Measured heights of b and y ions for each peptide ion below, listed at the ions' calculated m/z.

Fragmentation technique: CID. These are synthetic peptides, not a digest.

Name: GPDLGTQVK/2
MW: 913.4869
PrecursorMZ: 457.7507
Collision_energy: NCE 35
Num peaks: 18
147.113 3 y1
155.081 5 b2
246.181 4 y2
270.108 27 b3
323.200 1 y6^2
374.240 3 y3
380.714 1 y7^2
383.193 32 b4
429.240 9 y8^2
440.214 10 b5
475.287 14 y4
532.309 100 y5
541.262 1 b6
645.393 24 y6
669.320 2 b7
760.420 25 y7
768.389 6 b8
857.473 1 y8

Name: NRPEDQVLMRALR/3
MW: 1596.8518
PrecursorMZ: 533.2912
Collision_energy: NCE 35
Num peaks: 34
175.119 7 y1
180.124 1 y3^2
249.127 2 b4^2
258.174 2 y4^2
271.151 9 b2
288.203 3 y2
306.640 2 b5^2
359.240 4 y3
368.204 2 b3
370.670 3 b6^2
380.237 1 y6^2
420.204 5 b7^2
429.771 2 y7^2
476.746 13 b8^2
493.800 100 y8^2
497.247 12 b4
515.341 27 y4
542.266 2 b9^2
551.313 18 y9^2
612.274 71 b5
615.835 4 y10^2
620.317 7 b10^2
646.382 4 y5
655.835 15 b11^2
664.361 86 y11^2
712.377 29 b12^2
740.332 12 b6
742.412 19 y12^2
759.466 2 y6
839.401 9 b7
858.534 1 y7
952.485 2 b8
1083.525 1 b9
1101.620 1 y9

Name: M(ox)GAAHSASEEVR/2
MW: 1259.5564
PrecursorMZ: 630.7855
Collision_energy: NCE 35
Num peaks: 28
205.064 13 b2
274.187 39 y2
276.101 17 b3
345.674 1 y6^2
347.138 10 b4
365.153 1 b8^2
403.230 11 y3
457.720 17 y8^2
484.197 37 b5
493.239 12 y9^2
494.195 3 b10^2
528.757 16 y10^2
532.273 7 y4
543.730 2 b11^2
557.268 6 y11^2
571.229 14 b6
619.305 19 y5
642.266 4 b7
690.342 34 y6
729.298 4 b8
777.374 100 y7
858.341 8 b9
914.433 65 y8
985.470 37 y9
987.384 49 b10
1056.507 2 y10
1086.452 9 b11
1113.528 3 y11

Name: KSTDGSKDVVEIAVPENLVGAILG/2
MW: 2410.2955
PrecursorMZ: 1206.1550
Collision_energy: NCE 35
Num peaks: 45
373.245 1 y4
430.266 1 y5
432.209 3 b4
489.230 1 b5
529.334 1 y6
576.262 1 b6
630.328 1 b12^2
642.419 1 y7
704.357 2 b7
715.380 1 b14^2
756.461 1 y8
819.384 3 b8
828.428 1 b16^2
885.449 1 b17^2
885.504 1 y9
918.453 5 b9
918.527 5 y18^2
941.991 3 b18^2
982.557 41 y10
990.554 1 y20^2
991.526 8 b19^2
1017.521 10 b10
1048.068 2 y21^2
1055.555 10 b21^2
1081.625 9 y11
1098.592 2 y22^2
1112.097 26 b22^2
1146.564 10 b11
1152.662 4 y12
1259.648 21 b12
1265.746 2 y13
1330.685 19 b13
1394.789 2 y14
1429.753 100 b14
1493.857 1 y15
1526.806 1 b15
1592.926 1 y16
1655.849 2 b16
1707.953 1 y17
1769.892 1 b17
1836.048 1 y18
1882.976 2 b18
1923.080 1 y19
1980.101 4 y20
1982.044 3 b19

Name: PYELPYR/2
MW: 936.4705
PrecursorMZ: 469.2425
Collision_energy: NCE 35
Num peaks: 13
175.119 1 y1
261.123 30 b2
338.182 1 y2
339.184 1 y5^2
390.166 26 b3
420.716 1 y6^2
435.235 40 y3
503.250 17 b4
548.319 34 y4
600.303 1 b5
677.362 100 y5
763.366 1 b6
840.425 23 y6

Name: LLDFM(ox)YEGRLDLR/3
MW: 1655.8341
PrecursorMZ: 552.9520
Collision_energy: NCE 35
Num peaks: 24
175.119 2 y1
202.119 1 y3^2
227.175 7 b2
288.203 12 y2
342.202 3 b3
365.222 2 y6^2
403.230 1 y3
489.271 4 b4
511.275 4 y8^2
516.314 2 y4
571.271 1 b9^2
584.793 3 y9^2
636.306 1 b5
658.327 7 y10^2
672.415 1 y5
685.326 14 b11^2
715.840 100 y11^2
729.437 1 y6
741.869 1 b12^2
772.382 11 y12^2
799.370 1 b6
858.479 1 y7
928.412 1 b7
985.434 1 b8

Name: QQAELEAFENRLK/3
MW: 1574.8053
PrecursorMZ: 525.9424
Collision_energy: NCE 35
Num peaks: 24
147.113 1 y1
257.124 1 b2
260.197 1 y2
265.674 2 y4^2
328.162 1 b3
330.195 1 y5^2
403.730 2 y6^2
439.248 16 y7^2
503.769 36 y8^2
530.341 1 y4
560.311 72 y9^2
570.288 1 b5
624.833 48 y10^2
658.815 1 b11^2
660.351 100 y11^2
699.331 1 b6
715.357 2 b12^2
724.381 2 y12^2
770.368 1 b7
806.452 1 y6
877.489 1 y7
917.436 1 b8
1006.532 1 y8
1046.479 1 b9

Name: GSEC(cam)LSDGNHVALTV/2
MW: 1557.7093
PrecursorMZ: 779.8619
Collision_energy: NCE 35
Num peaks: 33
219.134 1 y2
274.103 1 b3
332.218 6 y3
377.216 2 y7^2
403.255 3 y4
434.134 1 b4
463.241 2 y9^2
502.324 6 y5
529.204 6 b10^2
547.218 13 b5
563.299 5 y11^2
614.257 10 b12^2
634.250 7 b6
639.382 7 y6
643.314 7 y12^2
670.799 54 b13^2
707.835 20 y13^2
721.322 100 b14^2
749.277 39 b7
751.351 6 y14^2
753.425 10 y7
810.447 15 y8
920.341 1 b9
925.474 19 y9
1012.506 34 y10
1057.400 5 b10
1125.590 4 y11
1156.469 13 b11
1227.506 36 b12
1285.620 2 y12
1340.590 46 b13
1414.663 1 y13
1441.638 1 b14